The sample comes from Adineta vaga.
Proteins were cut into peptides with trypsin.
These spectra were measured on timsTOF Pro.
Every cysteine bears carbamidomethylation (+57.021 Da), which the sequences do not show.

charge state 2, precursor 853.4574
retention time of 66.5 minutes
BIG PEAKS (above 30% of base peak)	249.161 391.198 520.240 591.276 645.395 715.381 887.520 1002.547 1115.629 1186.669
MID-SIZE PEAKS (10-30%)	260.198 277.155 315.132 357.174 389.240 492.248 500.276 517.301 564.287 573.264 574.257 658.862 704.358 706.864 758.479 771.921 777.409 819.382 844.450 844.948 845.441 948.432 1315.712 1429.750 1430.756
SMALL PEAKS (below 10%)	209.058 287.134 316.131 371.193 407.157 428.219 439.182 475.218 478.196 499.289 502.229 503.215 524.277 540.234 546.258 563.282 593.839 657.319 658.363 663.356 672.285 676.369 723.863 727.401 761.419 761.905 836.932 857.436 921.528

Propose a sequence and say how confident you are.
{"YINEAIDEIKQELK": "almost certain"}

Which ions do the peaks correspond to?
a2 (249.161); y2 (260.198); b2 (277.155); internal NEA (315.132); internal INE (357.174); internal QEL (371.193); y3 (389.240); b3 (391.198); a4 (492.248); y4-H2O (499.289); y4-NH3 (500.276); b4-H2O (502.229); b4-NH3 (503.215); y4 (517.301); b4 (520.240); a5 (563.282); b5-H2O (573.264); b5-NH3 (574.257); b5 (591.276); y10^2 (593.839); y5 (645.395); y11^2 (658.363); a6 (676.369); b6 (704.358); y12-NH3^2 (706.864); y12^2 (715.381); b12^2 (723.863); y6 (758.479); y13^2 (771.921); b7 (819.382); precursor-H2O^2 (844.450); precursor-NH3^2 (844.948); y7 (887.520); b8 (948.432); y8 (1002.547); y9 (1115.629); y10 (1186.669); y11 (1315.712); y12 (1429.750); y12 iso1 (1430.756)

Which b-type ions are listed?
b2, b3, b4, b5, b6, b7, b8 and b12.

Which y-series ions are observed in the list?
y2, y3, y4, y5, y6, y7, y8, y9, y10, y11, y12 and y13.

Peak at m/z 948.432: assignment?
That's b8 at m/z 948.432, in other words the first 8 residues (YINEAIDE), charge 1+.